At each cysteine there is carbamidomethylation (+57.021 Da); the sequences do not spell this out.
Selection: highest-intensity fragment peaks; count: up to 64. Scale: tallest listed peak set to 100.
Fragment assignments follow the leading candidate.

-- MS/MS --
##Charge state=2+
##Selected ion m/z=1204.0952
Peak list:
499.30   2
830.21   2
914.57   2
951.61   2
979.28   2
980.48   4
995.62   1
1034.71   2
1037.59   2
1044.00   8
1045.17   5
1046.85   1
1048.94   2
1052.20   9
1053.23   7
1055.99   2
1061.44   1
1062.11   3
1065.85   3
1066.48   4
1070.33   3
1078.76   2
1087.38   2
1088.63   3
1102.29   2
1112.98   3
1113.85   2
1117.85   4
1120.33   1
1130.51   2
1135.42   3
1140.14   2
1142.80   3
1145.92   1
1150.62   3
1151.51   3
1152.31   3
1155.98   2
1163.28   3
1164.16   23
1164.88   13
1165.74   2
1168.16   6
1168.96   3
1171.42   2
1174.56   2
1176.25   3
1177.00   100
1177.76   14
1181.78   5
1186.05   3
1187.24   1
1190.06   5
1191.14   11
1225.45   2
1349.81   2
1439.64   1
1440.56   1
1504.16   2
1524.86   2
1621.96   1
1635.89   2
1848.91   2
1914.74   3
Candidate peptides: unknown

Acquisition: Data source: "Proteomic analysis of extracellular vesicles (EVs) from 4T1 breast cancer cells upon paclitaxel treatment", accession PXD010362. This sample is of Mus musculus origin. Sample details: strain: 4T1; material: extracellular vesicles; treatment: vehicle (cremophor); time: 72 h; medium: EV-depleted medium with 5% FBS. MS/MS acquired on LTQ Orbitrap Elite. Fragment tolerance: 0.5 m/z.